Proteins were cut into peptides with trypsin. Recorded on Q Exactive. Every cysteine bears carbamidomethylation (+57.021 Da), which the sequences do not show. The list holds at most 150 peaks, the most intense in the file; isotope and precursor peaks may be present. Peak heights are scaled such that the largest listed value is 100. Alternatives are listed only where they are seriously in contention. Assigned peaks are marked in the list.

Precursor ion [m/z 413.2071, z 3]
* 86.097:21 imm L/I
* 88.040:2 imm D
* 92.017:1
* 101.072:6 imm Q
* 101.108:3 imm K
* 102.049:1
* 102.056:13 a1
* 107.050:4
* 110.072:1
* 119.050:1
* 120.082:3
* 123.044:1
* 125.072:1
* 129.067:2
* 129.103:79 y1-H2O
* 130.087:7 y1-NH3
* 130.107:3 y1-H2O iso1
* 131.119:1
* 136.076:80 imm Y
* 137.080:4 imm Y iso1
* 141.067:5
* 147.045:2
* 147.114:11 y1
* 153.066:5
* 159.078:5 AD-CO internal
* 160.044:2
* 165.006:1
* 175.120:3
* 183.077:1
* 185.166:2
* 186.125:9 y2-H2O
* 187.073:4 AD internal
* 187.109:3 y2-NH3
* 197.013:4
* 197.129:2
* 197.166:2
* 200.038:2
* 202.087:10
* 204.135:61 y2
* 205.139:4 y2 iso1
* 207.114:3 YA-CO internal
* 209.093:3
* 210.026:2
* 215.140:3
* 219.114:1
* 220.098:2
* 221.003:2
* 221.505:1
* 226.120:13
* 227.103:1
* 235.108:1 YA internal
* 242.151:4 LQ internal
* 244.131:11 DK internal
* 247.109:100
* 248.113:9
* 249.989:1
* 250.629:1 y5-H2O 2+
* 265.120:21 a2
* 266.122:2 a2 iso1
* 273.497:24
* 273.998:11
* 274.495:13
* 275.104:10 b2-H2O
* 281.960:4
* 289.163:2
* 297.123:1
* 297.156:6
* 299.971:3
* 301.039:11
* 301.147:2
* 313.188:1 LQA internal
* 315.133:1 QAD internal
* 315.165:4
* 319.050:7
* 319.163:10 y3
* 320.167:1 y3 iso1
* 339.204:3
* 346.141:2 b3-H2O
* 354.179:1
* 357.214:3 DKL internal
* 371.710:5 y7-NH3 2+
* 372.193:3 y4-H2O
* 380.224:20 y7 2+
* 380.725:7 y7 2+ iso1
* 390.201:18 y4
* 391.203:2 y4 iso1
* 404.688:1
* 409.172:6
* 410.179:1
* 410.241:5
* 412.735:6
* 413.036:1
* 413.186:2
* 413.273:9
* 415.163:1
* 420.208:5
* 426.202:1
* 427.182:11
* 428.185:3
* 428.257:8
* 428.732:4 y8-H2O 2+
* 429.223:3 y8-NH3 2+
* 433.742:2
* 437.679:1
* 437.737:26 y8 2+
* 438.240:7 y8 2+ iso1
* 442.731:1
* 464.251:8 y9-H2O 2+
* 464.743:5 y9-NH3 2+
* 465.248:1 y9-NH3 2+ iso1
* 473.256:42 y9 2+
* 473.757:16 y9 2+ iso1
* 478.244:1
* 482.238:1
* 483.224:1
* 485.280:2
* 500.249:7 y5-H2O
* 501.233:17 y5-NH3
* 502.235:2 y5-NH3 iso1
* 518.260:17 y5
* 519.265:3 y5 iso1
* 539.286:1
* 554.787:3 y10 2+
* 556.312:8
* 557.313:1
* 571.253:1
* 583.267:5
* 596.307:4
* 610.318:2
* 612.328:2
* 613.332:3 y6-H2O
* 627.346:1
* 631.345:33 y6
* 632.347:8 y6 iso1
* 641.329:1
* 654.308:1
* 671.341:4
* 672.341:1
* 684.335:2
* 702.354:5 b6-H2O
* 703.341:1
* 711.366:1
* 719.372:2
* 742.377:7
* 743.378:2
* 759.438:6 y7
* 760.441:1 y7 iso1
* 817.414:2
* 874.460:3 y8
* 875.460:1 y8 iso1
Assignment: EYADKLQADGK 99%
Monoisotopic mass: 1236.5986 Da; Precursor mass error: +0.7 ppm; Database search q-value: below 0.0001; Measured neutral mass: 1236.599 Da; Stretches of unproven order: none